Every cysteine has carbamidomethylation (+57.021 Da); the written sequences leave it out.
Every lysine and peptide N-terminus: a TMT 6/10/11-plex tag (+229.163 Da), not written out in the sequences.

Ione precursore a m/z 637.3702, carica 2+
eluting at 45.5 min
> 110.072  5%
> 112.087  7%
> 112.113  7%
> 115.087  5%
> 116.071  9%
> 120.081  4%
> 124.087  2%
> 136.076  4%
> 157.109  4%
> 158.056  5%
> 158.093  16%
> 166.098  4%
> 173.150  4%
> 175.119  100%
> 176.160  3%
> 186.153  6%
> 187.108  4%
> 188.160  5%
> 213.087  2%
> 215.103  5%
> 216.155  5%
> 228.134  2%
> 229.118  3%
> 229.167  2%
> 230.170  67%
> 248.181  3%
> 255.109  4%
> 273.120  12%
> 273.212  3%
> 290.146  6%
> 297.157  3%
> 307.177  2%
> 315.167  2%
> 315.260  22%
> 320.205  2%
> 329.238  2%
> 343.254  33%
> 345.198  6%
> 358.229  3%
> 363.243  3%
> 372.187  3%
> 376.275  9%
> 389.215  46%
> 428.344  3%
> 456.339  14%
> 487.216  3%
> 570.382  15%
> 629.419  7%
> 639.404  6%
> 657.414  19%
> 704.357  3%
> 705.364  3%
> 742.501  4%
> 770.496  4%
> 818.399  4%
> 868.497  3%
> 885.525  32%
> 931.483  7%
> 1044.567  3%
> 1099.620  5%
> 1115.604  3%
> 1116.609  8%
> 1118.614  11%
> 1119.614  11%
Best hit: LLNSIDVDR (99%)
Modified residues: only the fixed ones
Formula: C52[13C]4H97N14[15N]O18
Mass error: +1.4 ppm
Bond coverage: 8 of 8
Protein: Myosin, heavy polypeptide 13, skeletal muscle (Myh13, B1AR69)
Precursor neutral mass: 1272.726 Da
Residues the ladder does not order: none
Ions assigned:
y1 175.119
y2 290.146
y3 389.215
y6 704.357
y7 818.399
y8 931.483
b1 343.254
b2 456.339
b3 570.382
b4 657.414
b5 770.496
b6 885.525
b8 1099.620
y1-H2O 157.109
y1-NH3 158.093
y2-NH3 273.120
y3-NH3 372.187
y4-NH3 487.216
b4-H2O 639.404
b6-NH3 868.497
a1 315.260
a2 428.344
a4 629.419
a5 742.501
int. DV-CO 187.108
int. DV 215.103
int. LN 228.134
int. ID 229.118
int. LNS-H2O 297.157
int. LNS 315.167
imm. R-NH3 112.087
cleaved tag 230.170

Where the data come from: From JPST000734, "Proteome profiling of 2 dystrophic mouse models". organism=Mus musculus. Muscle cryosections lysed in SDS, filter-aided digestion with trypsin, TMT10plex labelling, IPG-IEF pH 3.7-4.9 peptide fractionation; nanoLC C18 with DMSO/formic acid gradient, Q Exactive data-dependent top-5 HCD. The sample: strain: C57BL/6 background; material: tibialis anterior muscle; health: mixed: healthy and Duchenne muscular dystrophy models; time: 80 weeks of age; multiplexed genotypes: wild type, mdx, mdx52 (3 mice each); fraction: IEF fraction 32. Proteolysis: trypsin. Run on Q Exactive, fragmented with HCD.